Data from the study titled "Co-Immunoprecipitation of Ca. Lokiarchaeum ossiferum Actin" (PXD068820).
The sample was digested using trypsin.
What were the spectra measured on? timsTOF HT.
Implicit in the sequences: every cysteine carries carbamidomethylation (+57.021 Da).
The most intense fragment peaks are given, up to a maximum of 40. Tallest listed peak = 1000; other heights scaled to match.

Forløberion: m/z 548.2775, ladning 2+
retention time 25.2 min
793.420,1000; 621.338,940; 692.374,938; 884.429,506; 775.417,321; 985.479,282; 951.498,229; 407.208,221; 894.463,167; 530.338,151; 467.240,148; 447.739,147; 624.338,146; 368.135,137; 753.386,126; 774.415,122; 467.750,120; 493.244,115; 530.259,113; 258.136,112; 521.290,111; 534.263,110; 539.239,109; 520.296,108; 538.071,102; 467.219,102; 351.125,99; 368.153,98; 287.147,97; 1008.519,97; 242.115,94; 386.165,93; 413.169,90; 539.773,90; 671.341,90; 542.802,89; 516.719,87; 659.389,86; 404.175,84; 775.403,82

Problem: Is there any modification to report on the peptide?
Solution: No, there is none to report.

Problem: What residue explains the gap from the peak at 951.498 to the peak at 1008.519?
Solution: The interval measures 57.021 and matches glycine (G), residue mass 57.021.

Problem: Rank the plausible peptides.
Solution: SGGTTATLMTR
Estimated confidence: 99%

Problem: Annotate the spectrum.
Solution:
386.165 b5-H2O
404.175 b5
407.208 y3
447.739 y8(2+)
467.240 y9-H2O(2+)
520.296 y4
539.773 precursor-NH3(2+)
621.338 y5
671.341 b8-H2O
692.374 y6
775.417 y7-H2O
793.420 y7
894.463 y8
951.498 y9
1008.519 y10

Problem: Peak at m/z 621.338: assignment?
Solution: m/z 621.338 is assigned as y5, that is, the last 5 residues (TLMTR), charge 1+.